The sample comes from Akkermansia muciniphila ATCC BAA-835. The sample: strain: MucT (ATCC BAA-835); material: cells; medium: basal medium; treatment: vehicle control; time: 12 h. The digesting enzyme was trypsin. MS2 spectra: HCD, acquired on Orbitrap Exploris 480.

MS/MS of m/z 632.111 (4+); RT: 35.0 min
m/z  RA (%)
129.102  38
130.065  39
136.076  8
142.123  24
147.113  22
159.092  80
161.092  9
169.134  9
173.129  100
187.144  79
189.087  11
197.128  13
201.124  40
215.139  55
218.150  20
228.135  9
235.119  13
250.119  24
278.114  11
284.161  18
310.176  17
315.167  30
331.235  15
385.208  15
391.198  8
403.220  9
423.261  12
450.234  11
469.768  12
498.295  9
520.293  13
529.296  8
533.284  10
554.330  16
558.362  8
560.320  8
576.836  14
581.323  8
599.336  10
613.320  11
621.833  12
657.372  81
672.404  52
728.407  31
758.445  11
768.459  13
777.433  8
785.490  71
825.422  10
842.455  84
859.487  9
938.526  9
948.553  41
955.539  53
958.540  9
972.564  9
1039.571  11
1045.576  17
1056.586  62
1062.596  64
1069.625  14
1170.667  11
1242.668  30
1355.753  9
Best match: ITSTLTLKNPTLWTLNAPHLYK (confidence 0.99)
PTMs: none
Calculated mass: 2524.4053 Da
Share of listed intensity explained: 56%
Bonds covered: 16 of 21
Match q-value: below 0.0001
From protein: Glycoside hydrolase family 2 sugar binding (Amuc_0290, B2UMS6)
Location: 405-426
Order taken from the database: I1-T2, S3-T4, L5-L7, K8-N9
Peaks accounted for:
| m/z | ion |
|---|---|
| 129.10 | y_1-18 |
| 136.08 | immonium Y |
| 147.11 | y_1 |
| 159.09 | immonium W |
| 161.09 | int. TS-28 |
| 187.14 | a_2 |
| 189.09 | int. TS |
| 197.13 | b_2-18 |
| 215.14 | b_2 |
| 228.14 | int. LN |
| 235.12 | int. PH |
| 284.16 | b_3-18 |
| 310.18 | y_2 |
| 385.21 | b_4-18 |
| 403.22 | b_4 |
| 423.26 | y_3 |
| 498.30 | b_5-18 |
| 560.32 | y_4 |
| 576.84 | b_11-18(2+) |
| 599.34 | y_15(3+) |
| 613.32 | y_10-17(2+) |
| 621.83 | y_10(2+) |
| 657.37 | y_5 |
| 728.41 | y_6 |
| 777.43 | y_13(2+) |
| 825.42 | y_7-17 |
| 842.46 | y_7 |
| 955.54 | y_8 |
| 972.56 | b_9 |
| 1039.57 | y_9-17 |
| 1056.59 | y_9 |
| 1069.63 | b_10 |
| 1170.67 | b_11 |
| 1242.67 | y_10 |
| 1355.75 | y_11 |